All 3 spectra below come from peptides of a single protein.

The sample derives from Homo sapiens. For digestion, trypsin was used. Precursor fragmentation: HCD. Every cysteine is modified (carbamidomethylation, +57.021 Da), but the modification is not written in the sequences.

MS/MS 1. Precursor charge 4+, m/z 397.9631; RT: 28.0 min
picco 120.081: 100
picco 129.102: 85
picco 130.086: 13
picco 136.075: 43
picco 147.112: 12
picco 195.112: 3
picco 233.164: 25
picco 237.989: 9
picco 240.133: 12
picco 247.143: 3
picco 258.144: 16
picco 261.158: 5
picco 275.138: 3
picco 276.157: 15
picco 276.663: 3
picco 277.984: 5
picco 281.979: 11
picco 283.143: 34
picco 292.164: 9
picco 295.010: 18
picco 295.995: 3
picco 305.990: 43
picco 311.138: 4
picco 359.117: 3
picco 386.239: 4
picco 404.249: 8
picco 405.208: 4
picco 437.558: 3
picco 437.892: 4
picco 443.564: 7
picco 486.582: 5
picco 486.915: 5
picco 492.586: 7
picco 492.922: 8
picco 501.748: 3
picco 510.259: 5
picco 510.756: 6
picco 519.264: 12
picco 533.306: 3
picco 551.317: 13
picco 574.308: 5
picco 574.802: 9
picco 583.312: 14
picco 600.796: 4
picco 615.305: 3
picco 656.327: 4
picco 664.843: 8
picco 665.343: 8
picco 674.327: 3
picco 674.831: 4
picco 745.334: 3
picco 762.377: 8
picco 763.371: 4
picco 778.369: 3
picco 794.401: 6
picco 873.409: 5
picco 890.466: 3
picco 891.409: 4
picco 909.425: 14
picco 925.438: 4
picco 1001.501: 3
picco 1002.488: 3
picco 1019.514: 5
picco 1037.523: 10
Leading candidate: LFYKKDNEFKEK
Conf.: 99%
Explained peaks: Imm-F 120.08; y_1-H2O 129.10; y_1-NH3 130.09; Imm-Y 136.08; y_1 147.11; a_2 233.16; y_2-H2O 258.14; b_2 261.16; y_2 276.16; b_4²⁺ 276.66; internal FY-CO 283.14; internal YK 292.16; internal FY 311.14; internal DNE 359.12; y_3-H2O 386.24; y_3 404.25; internal EFK 405.21; y_10³⁺ 443.56; y_11³⁺ 492.59; y_11³⁺ iso1 492.92; y_8-H2O²⁺ 510.26; b_8-H2O²⁺ 510.76; y_8²⁺ 519.26; y_4-H2O 533.31; y_4 551.32; y_9-H2O²⁺ 574.31; y_9-NH3²⁺ 574.80; y_9²⁺ 583.31; y_10-NH3²⁺ 656.33; y_10²⁺ 664.84; y_10²⁺ iso1 665.34; y_6 794.40; y_7-H2O 891.41; y_7 909.43; y_8-H2O 1019.51; y_8 1037.52

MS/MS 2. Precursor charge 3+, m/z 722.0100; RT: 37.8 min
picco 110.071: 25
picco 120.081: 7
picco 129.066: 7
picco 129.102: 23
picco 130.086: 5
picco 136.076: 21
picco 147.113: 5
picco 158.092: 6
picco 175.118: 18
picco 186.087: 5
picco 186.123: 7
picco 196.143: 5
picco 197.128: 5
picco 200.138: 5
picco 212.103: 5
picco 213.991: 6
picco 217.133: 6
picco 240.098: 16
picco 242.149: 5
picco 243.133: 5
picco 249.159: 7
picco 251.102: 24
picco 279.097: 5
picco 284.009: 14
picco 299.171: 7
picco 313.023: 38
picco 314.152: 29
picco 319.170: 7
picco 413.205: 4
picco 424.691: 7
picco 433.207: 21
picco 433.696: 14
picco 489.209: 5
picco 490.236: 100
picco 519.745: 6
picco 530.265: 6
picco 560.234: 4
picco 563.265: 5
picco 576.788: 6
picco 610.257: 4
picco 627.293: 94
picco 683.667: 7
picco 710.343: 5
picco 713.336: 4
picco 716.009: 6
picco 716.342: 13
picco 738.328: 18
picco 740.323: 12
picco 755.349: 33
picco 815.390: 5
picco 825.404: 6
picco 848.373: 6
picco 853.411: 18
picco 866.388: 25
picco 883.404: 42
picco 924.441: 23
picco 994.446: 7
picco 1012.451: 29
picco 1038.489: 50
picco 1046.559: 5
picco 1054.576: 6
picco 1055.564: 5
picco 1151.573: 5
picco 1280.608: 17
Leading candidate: [Acetyl]-DYEKYLANIEQQHGNSGR
Conf.: 90%
Explained peaks: Imm-H 110.07; Imm-Y 136.08; y_1-NH3 158.09; y_1 175.12; internal AN 186.09; internal IE 243.13; internal LAN 299.17; y_6²⁺ 314.15; y_3 319.17; y_4 433.21; y_8-NH3²⁺ 433.70; y_5 490.24; b_4-H2O 560.23; y_10²⁺ 563.27; b_9²⁺ 576.79; y_6-NH3 610.26; y_6 627.29; precursor-H2O³⁺ 716.01; precursor-NH3³⁺ 716.34; y_7-NH3 738.33; y_7 755.35; b_14²⁺ 866.39; y_8 883.40; y_9-H2O 994.45; y_9 1012.45

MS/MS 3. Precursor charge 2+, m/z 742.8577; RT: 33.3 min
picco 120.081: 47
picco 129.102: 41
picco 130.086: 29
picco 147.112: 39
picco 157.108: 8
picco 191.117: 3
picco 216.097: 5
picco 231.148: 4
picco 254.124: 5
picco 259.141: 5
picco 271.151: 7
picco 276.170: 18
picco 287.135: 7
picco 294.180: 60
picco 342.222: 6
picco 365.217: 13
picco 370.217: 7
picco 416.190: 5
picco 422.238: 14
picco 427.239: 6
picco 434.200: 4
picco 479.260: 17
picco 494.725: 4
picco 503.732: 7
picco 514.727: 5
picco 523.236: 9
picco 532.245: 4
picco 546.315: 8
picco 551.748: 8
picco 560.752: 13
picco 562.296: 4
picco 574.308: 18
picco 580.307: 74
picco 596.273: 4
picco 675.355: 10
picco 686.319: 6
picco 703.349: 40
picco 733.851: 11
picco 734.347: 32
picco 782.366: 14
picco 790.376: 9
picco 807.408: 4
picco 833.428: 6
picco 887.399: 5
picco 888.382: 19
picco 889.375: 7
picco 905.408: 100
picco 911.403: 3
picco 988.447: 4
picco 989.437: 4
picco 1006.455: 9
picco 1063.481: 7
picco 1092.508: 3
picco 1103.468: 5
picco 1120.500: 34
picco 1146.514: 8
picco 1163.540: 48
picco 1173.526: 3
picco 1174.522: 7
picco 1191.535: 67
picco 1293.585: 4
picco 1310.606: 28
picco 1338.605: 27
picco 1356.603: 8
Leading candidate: RNVGFESDTGGAFK
Conf.: 99%
Explained peaks: Imm-F 120.08; y_1-H2O 129.10; y_1-NH3 130.09; y_1 147.11; internal TGG 216.10; b_2-NH3 254.12; b_2 271.15; y_2-H2O 276.17; internal TGGA 287.14; y_2 294.18; a_3 342.22; y_3 365.22; b_3 370.22; y_4 422.24; b_4 427.24; y_5 479.26; b_9-H2O²⁺ 494.73; b_9²⁺ 503.73; b_10-H2O²⁺ 523.24; b_10²⁺ 532.25; a_5 546.32; b_11-H2O²⁺ 551.75; b_11²⁺ 560.75; y_6-H2O 562.30; b_5 574.31; y_6 580.31; b_12²⁺ 596.27; a_6 675.36; b_6-NH3 686.32; b_6 703.35; precursor-H2O²⁺ 733.85; precursor-NH3²⁺ 734.35; y_8 782.37; b_7 790.38; b_8-H2O 887.40; b_8-NH3 888.38; b_8 905.41; y_9 911.40; b_9-H2O 988.45; b_9-NH3 989.44; b_9 1006.46; b_10 1063.48; a_11 1092.51; b_11-NH3 1103.47; b_11 1120.50; a_12 1163.54; b_12-H2O 1173.53; b_12 1191.54; y_13-H2O 1310.61; b_13 1338.61

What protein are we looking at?
Nuclear pore complex protein Nup50 (NUP50, Q9UKX7).

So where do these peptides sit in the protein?
RNVGFESDTGGAFK (46-59), DYEKYLANIEQQHGNSGR (189-206), LFYKKDNEFKEK (365-376).

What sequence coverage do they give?
covered=44; length=468 residues; coverage=9%